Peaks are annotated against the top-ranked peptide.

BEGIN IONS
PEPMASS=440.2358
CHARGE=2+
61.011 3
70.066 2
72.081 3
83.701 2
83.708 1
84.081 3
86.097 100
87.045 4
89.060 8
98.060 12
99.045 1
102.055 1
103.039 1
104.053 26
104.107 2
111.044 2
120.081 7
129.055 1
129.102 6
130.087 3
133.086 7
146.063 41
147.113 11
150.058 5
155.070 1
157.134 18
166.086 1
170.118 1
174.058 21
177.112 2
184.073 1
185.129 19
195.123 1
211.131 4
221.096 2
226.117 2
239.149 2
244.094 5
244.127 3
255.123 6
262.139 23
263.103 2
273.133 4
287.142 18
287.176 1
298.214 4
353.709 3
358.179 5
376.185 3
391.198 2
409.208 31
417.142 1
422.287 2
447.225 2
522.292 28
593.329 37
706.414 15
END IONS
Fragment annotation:
imm. K-NH3	84.081
imm. L/I	86.097
imm. M	104.053
imm. F	120.081
y1-H2O	129.102
y1-NH3	130.087
a1	146.063
y1	147.113
internal LA-CO	157.134
b1	174.058
internal LA	185.129
y2-H2O	244.127
y2	262.139
internal FD	263.103
b2	287.142
internal LAI	298.214
y6++	353.709
b3	358.179
internal IFD	376.185
y3-H2O	391.198
y3	409.208
internal AIFD	447.225
y4	522.292
y5	593.329
y6	706.414
Suggested sequence: (+42.01)-MLAIFDK [very high, 99%]
Modified residues: acetylation on the N-terminus | Monoisotopic mass: 878.4572 Da | Bonds covered: 6 of 6 | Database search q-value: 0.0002 | Protein match: Aluminum induced protein with YGL and LRDR motifs (At3g22850, Q9LIL3) | Neutral mass: 878.457 Da | Residues whose order the peaks leave open: none

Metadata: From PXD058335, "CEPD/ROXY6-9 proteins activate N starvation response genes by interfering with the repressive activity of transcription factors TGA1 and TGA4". Origin (species): Arabidopsis thaliana. The proteins underwent trypsin digestion. MS/MS acquired on Q Exactive HF. The peak lists were processed by MaxQuant, which moves fragments of known charge to their 1+ m/z.